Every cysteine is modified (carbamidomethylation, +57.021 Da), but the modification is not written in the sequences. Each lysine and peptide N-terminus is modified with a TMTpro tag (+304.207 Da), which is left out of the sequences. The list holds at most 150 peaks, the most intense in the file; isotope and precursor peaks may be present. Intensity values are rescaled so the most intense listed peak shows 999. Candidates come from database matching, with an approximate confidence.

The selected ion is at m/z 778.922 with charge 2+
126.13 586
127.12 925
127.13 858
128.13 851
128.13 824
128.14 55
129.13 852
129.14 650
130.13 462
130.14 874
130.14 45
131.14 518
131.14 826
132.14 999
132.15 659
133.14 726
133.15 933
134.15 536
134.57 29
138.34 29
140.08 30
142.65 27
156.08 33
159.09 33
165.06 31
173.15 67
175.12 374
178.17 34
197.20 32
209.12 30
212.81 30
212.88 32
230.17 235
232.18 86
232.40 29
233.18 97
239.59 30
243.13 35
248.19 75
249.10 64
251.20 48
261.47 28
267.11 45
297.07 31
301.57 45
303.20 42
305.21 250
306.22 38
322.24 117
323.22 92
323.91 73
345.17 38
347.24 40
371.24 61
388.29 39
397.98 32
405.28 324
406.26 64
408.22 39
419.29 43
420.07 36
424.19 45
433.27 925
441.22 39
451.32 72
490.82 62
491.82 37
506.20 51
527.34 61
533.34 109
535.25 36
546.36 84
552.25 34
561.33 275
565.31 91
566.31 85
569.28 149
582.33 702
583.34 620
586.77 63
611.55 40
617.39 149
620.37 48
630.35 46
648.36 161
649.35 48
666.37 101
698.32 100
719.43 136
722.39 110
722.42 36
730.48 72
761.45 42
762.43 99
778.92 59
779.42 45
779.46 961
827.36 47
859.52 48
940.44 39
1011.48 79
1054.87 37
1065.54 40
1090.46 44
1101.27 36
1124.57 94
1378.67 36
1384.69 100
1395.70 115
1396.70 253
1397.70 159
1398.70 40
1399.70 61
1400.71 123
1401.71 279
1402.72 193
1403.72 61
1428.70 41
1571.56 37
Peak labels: reporter ion = 126.13, reporter ion = 127.12, reporter ion = 127.13, reporter ion = 128.13, reporter ion = 128.13, reporter ion = 128.14, reporter ion = 129.13, reporter ion = 129.14, reporter ion = 130.13, reporter ion = 130.14, reporter ion = 130.14, reporter ion = 131.14, reporter ion = 131.14, reporter ion = 132.14, reporter ion = 132.15, reporter ion = 133.14, reporter ion = 133.15, reporter ion = 134.15, y1 = 175.12, whole tag = 305.21, whole tag+i = 306.22, a1 = 405.28, y3-NH3 = 424.19, b1 = 433.27, y3 = 441.22, b2 = 546.36, y4-NH3 = 552.25, y4 = 569.28, b3 = 617.39, y5 = 698.32, b4 = 730.48, precursor^2 = 778.92, precursor^2+i = 779.42, y6 = 827.36, b5 = 859.52, y7 = 940.44, y8 = 1011.48, y9 = 1124.57
Interpretation: QLALEEQHER
Probability: 0.99
Modifications: only the fixed ones
Formula: C60[13C]7H110N18[15N]2O22
Share of listed intensity explained: 66%
Cleavages seen: 8 of 9
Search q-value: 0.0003

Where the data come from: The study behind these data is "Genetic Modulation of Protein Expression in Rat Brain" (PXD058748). The sample comes from Rattus norvegicus. Peptides were produced with trypsin as the protease. The measurements used Orbitrap Fusion as the mass spectrometer and HCD for fragmentation.